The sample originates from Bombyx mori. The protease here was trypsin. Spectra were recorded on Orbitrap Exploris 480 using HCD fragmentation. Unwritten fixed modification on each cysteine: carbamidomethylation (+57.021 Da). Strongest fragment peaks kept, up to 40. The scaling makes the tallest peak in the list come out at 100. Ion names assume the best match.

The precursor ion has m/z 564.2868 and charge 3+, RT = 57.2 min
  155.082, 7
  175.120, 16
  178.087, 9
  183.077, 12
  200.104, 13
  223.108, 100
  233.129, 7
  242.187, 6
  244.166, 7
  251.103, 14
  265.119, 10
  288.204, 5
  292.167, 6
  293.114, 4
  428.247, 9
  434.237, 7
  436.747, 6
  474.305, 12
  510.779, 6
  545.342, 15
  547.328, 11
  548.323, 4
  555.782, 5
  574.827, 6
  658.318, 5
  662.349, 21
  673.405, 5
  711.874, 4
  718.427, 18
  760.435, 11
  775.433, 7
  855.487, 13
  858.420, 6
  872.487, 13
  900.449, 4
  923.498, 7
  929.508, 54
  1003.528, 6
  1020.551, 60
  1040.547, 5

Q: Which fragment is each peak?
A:
y1: 175.120
y2: 288.204
y4: 474.305
y5: 545.342
y6: 673.405
y7: 760.435
y8: 923.498
y9: 1020.551
y9 2+: 510.779
y10 2+: 574.827
b2: 251.103
y9-NH3: 1003.528
y12-H2O 2+: 711.874
a2: 223.108
internal QA: 200.104
internal YE-CO: 265.119
internal YK: 292.167
internal YE: 293.114

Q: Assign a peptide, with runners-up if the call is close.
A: SYEYKPYSQASVLR (confidence 99%)

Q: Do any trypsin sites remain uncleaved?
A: Missed cleavages: none.